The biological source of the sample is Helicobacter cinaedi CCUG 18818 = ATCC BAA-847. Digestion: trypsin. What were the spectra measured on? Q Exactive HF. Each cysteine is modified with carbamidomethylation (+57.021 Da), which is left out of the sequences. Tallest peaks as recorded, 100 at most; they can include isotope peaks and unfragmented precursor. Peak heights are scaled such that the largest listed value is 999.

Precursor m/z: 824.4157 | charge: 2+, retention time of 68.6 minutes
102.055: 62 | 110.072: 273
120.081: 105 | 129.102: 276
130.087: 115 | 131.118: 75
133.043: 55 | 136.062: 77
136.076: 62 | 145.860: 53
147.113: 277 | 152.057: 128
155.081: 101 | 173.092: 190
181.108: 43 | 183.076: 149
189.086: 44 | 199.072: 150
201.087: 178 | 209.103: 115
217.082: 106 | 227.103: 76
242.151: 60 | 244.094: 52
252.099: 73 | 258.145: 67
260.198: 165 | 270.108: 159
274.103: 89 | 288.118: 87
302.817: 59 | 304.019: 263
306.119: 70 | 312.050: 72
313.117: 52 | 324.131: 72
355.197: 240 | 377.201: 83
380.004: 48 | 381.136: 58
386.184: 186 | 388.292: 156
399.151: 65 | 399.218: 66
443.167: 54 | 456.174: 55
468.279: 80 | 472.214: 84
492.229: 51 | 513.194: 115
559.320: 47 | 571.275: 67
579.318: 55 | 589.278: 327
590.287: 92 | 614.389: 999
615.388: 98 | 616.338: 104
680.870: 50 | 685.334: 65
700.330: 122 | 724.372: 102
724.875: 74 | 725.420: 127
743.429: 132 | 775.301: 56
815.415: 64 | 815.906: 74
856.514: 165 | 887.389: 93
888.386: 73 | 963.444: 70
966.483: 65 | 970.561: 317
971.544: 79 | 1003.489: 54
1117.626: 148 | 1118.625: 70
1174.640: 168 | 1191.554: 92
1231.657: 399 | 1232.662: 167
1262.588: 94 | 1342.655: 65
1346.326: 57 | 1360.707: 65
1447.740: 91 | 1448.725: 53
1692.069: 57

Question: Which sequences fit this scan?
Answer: EASEGGFNLEPEKLK
Posterior probability: 0.99

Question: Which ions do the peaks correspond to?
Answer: a1 = 102.055 | Imm-F = 120.081 | y1-H2O = 129.102 | y1-NH3 = 130.087 | y1 = 147.113 | a2 = 173.092 | b2-H2O = 183.076 | int(SE-CO) = 189.086 | int(SE-H2O) = 199.072 | b2 = 201.087 | int(SE) = 217.082 | int(EP) = 227.103 | int(EGG) = 244.094 | int(EK) = 258.145 | y2 = 260.198 | b3-H2O = 270.108 | int(SEG) = 274.103 | b3 = 288.118 | int(PEK) = 355.197 | y3 = 388.292 | b4-H2O = 399.151 | b5-H2O = 456.174 | int(PEKL) = 468.279 | b6-H2O = 513.194 | y9(2+) = 559.320 | y10-NH3(2+) = 579.318 | y5 = 614.389 | y5 13C = 615.388 | y11(2+) = 616.338 | y12(2+) = 680.870 | y13(2+) = 724.372 | y13(2+) 13C = 724.875 | y6-H2O = 725.420 | y6 = 743.429 | b8-NH3 = 775.301 | p-H2O(2+) = 815.415 | p-NH3(2+) = 815.906 | y7 = 856.514 | b9-H2O = 887.389 | b9-H2O 13C = 888.386 | y8 = 970.561 | y9 = 1117.626 | y9 13C = 1118.625 | y10 = 1174.640 | y11 = 1231.657 | y11 13C = 1232.662 | y12 = 1360.707 | y13 = 1447.740

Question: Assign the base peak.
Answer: At m/z 614.389 the ion is y5, which denotes the last 5 residues (PEKLK), charge 1+.

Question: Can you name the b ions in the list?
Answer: b2 and b3.

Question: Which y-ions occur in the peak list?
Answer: y1, y2, y3, y5, y6, y7, y8, y9, y10, y11, y12 and y13.